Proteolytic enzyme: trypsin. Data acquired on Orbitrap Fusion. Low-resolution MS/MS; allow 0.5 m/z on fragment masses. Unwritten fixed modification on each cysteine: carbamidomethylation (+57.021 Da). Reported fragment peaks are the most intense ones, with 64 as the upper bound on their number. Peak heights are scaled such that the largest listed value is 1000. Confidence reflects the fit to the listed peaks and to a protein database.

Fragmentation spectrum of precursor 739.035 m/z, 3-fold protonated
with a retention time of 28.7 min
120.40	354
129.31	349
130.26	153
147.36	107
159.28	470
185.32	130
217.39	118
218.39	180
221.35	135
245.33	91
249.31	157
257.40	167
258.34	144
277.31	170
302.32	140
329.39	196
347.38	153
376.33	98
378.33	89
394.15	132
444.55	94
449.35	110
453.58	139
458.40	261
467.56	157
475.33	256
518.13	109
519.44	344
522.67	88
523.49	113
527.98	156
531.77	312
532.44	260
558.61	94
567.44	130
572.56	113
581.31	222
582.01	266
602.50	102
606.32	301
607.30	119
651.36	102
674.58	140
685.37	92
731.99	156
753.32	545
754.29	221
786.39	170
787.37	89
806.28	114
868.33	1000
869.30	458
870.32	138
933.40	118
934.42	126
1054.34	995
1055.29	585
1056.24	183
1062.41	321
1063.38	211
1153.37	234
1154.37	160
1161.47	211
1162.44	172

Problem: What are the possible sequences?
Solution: KKPSPFTFEVWDFMQEAK (prob. 0.99)

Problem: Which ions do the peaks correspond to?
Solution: 347.38: y3, 475.33: y4, 606.32: y5, 753.32: y6, 868.33: y7, 1054.34: y8, 527.98: y8^2+, 1153.37: y9, 129.31: b2^2+, 221.35: b4^2+, 685.37: b6, 786.39: b7, 933.40: b8, 467.56: b8^2+, 1062.41: b9, 531.77: b9^2+, 1161.47: b10, 581.31: b10^2+, 674.58: b11^2+, 731.99: b12^2+, 159.28: Imm-W, 607.30: y5 isotope, 754.29: y6 isotope, 787.37: b7 isotope, 869.30: y7 isotope, 1055.29: y8 isotope, 1063.38: b9 isotope, 1154.37: y9 isotope, 1162.44: b10 isotope